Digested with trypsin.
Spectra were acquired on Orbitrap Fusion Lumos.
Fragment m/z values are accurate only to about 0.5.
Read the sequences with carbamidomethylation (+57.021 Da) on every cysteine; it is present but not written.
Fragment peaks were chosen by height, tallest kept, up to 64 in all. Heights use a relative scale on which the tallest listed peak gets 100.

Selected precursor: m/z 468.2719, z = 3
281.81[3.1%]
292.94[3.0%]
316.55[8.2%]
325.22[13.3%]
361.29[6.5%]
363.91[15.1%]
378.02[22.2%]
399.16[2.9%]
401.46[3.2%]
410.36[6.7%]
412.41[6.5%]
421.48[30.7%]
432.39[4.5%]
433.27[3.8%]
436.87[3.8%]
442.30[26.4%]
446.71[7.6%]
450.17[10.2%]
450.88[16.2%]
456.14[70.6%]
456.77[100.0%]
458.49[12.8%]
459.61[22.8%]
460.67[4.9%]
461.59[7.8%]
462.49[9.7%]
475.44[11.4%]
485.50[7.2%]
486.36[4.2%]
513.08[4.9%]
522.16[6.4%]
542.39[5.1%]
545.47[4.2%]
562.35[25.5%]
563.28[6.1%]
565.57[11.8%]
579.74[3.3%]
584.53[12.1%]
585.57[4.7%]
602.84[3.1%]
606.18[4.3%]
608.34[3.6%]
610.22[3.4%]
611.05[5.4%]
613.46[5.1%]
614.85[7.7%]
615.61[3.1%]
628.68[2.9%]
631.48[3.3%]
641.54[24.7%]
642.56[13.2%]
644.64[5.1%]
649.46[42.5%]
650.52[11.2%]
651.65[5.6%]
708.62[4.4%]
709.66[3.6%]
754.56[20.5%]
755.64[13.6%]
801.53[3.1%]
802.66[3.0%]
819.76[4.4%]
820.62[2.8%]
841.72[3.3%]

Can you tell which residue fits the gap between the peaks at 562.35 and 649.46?
The peaks are 87.11 apart, matching serine (S) with residue mass 87.03.

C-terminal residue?
Arginine (R).

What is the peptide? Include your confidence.
KGLSVVGISSNSVR
Certainty: near certain, 99%
Runners-up: nothing close

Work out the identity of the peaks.
361.29 y(3) | 475.44 y(4) | 562.35 y(5) | 649.46 y(6) | 325.22 y(6)^2 | 410.36 y(8)^2 | 485.50 b(5) | 584.53 b(6) | 641.54 b(7) | 754.56 b(8) | 378.02 b(8)^2 | 841.72 b(9) | 421.48 b(9)^2 | 565.57 b(12)^2 | 631.48 y(6)-H2O | 450.88 y(9)-H2O^2 | 456.14 b(10)-H2O^2 | 462.49 prec-H2O^3 | 563.28 y(5) iso1 | 585.57 b(6) iso1 | 642.56 b(7) iso1 | 650.52 y(6) iso1